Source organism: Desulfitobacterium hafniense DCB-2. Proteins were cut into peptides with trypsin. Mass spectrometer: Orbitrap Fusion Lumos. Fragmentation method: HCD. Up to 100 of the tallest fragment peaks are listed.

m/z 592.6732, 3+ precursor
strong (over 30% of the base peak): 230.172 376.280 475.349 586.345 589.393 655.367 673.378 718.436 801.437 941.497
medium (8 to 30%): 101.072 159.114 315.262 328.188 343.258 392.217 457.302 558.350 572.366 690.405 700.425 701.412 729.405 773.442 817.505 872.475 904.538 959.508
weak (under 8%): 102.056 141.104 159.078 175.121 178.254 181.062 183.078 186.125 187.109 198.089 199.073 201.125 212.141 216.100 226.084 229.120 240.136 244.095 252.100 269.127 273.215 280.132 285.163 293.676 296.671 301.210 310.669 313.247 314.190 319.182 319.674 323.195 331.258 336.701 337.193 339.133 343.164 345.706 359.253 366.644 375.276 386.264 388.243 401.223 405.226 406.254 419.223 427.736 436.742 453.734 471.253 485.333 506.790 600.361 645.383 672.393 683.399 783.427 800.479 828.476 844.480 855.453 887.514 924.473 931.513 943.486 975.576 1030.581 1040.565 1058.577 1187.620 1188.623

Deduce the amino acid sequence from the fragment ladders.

Since the precursor at m/z 592.6732 has charge 3+, its neutral mass is 1774.998 Da.

y series, read from the C-terminus, beginning at water plus a proton (19.018):
y1 376.280: +357.262 = K(+229.16)
y2 475.349: +99.069 = V
y3 589.393: +114.044 = N
y4 718.436: +129.043 = E
y5 817.505: +99.069 = V
y6 904.538: +87.033 = S
y7 975.576: +71.038 = A
Interval from the last y ion to the full peptide (MH+): 800.43 = a gap (residues unknown)

From the N-terminus, the b series, with one proton (1.007) as its origin:
b1 343.258: +342.251 = L/I with the terminal +229.16
b2 457.302: +114.044 = N
b3 586.345: +129.043 = E
b4 673.378: +87.033 = S
b5 801.437: +128.059 = Q
b6 872.475: +71.038 = A
b7 959.508: +87.033 = S
b8 1058.577: +99.069 = V
b9 1187.620: +129.043 = E
Remainder from the last b ion to MH+ minus water: 570.37 = a gap (residues unknown)

(tmt)-INESQASVENVK(tmt), calculated mass 1774.983 Da, is the peptide that was matched. The mass differences alone cannot distinguish L from I.

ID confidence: firm
Fragment matches: y(1) 376.280, b(3) 586.345, y(3) 589.393, y(4) 718.436, b(5) 801.437, b(4) 673.378, b(7)-H2O 941.497, intact tag 230.172, y(2) 475.349, b(4)-H2O 655.367, b(7) 959.508, b(2) 457.302, b(6) 872.475, b(1) 343.258, y(4)-NH3 701.412, internal SV-CO 159.114, a(5) 773.442, y(4)-H2O 700.425, a(3) 558.350, y(5) 817.505, y(6) 904.538, imm(Q) 101.072, y(3)-NH3 572.366, a(1) 315.262, b(5)-H2O 783.427, a(4) 645.383, internal NE-H2O 226.084, internal NE 244.095, internal SQ-H2O 198.089, a(7) 931.513, a(6) 844.480, internal SQ 216.100, internal SV 187.109, imm(E) 102.056, internal VE 229.120, internal VE-CO 201.125, y(6)-NH3 887.514, y(7) 975.576, internal VEN 343.164, b(8) 1058.577, b(9) 13C 1188.623, b(8)-H2O 1040.565, b(6)-NH3 855.453, internal AS 159.078, b(9) 1187.620, y(1)-NH3 359.253, y(5)-NH3 800.479, a(8) 1030.581